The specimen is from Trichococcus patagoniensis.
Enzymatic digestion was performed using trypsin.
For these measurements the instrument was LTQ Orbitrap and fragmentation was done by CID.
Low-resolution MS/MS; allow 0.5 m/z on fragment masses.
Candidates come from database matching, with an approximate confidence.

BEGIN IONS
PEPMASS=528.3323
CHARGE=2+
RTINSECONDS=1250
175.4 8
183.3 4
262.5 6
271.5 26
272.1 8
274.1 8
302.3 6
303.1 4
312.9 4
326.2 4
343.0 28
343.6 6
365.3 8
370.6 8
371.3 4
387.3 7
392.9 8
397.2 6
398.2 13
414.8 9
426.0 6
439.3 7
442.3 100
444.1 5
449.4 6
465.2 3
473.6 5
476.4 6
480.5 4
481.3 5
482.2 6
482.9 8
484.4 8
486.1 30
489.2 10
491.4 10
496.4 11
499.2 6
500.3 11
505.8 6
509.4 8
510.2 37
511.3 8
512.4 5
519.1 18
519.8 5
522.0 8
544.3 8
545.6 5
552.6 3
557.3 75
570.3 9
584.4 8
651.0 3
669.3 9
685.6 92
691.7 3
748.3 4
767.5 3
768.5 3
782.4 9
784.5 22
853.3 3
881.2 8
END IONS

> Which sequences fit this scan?
GDVVKAVIVR (0.99)

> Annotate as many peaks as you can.
b3 = 272.1; y2 = 274.1; b4 = 371.3; y3 = 387.3; y8++ = 442.3; b5-NH3 = 482.2; y4 = 486.1; b5 = 499.2; y9++ = 500.3; p-H2O++ = 519.1; y5 = 557.3; b6 = 570.3; b7 = 669.3; y6 = 685.6; y7-NH3 = 767.5; b8 = 782.4; y7 = 784.5

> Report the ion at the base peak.
What appears at m/z 442.3 is y8++, namely the last 8 residues (VVKAVIVR), charge 2+.

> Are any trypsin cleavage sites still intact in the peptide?
Uncut after K5; total 1.